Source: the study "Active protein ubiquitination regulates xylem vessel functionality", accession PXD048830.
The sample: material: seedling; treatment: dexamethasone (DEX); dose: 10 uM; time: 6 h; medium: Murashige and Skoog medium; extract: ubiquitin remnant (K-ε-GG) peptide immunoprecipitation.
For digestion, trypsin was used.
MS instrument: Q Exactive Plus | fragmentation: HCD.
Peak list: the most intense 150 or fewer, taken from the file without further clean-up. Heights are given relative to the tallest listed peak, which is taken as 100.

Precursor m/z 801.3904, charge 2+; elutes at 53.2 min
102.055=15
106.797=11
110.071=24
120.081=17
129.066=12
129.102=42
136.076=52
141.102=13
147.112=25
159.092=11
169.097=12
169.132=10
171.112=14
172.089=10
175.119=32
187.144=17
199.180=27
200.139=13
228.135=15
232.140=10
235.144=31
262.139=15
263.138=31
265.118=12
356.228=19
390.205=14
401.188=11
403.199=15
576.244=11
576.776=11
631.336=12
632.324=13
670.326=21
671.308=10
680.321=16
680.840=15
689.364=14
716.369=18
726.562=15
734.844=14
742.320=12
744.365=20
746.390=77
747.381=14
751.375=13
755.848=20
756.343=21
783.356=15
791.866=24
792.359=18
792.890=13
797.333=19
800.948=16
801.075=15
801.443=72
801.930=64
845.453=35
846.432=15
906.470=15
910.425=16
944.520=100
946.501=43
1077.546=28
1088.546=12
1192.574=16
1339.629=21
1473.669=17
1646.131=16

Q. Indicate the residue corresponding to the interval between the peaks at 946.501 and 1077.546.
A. The observed gap, 131.045, agrees with the residue mass of methionine (M), 131.040.

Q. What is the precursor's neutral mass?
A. From (m/z − 1.00728) × 2 we get 1600.766 Da.

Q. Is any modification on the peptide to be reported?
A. Yep: a diglycine remnant of ubiquitin on K10.

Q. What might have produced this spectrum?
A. VYFDMTVGGK(gg)SAGR 99%

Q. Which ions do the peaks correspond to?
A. y1 at 175.119 | y2 at 232.140 | y4 at 390.205 | y6 at 689.364 | y7 at 746.390 | y8 at 845.453 | y9 at 946.501 | y10 at 1077.546 | y11 at 1192.574 | y12 at 1339.629 | y12^2 at 670.326 | b2 at 263.138 | a2 at 235.144 | imm F at 120.081 | imm Y at 136.076